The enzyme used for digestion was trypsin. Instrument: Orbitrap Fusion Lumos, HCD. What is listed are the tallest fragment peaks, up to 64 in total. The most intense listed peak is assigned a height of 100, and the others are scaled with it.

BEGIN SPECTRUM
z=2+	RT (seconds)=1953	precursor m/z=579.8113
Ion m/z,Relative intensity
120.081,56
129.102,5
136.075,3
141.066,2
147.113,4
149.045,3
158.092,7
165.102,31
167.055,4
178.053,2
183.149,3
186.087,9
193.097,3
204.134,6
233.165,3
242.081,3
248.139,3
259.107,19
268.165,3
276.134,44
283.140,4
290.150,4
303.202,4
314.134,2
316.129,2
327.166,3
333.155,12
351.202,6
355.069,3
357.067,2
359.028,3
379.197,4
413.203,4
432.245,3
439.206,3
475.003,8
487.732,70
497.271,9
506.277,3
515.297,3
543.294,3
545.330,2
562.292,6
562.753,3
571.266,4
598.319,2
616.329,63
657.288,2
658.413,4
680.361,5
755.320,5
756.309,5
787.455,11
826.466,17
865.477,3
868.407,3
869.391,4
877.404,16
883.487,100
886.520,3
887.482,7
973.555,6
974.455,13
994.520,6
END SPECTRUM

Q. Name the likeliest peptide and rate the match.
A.
#1 FQGPIPSEVGK: 0.99

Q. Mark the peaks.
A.
* 147.113 = y1
* 204.134 = y2
* 303.202 = y3
* 432.245 = y4
* 616.329 = y6
* 826.466 = y8
* 883.487 = y9
* 506.277 = y10^2+
* 276.134 = b2
* 333.155 = b3
* 543.294 = b5
* 129.102 = y1-H2O
* 598.319 = y6-H2O
* 865.477 = y9-H2O
* 994.520 = y10-NH3
* 497.271 = y10-H2O^2+
* 259.107 = b2-NH3
* 316.129 = b3-NH3
* 248.139 = a2
* 515.297 = a5
* 158.092 = int(QG-CO)
* 186.087 = int(QG)
* 268.165 = int(GPI)
* 283.140 = int(QGP)
* 314.134 = int(PSE)
* 413.203 = int(PSEV)
* 120.081 = immonium F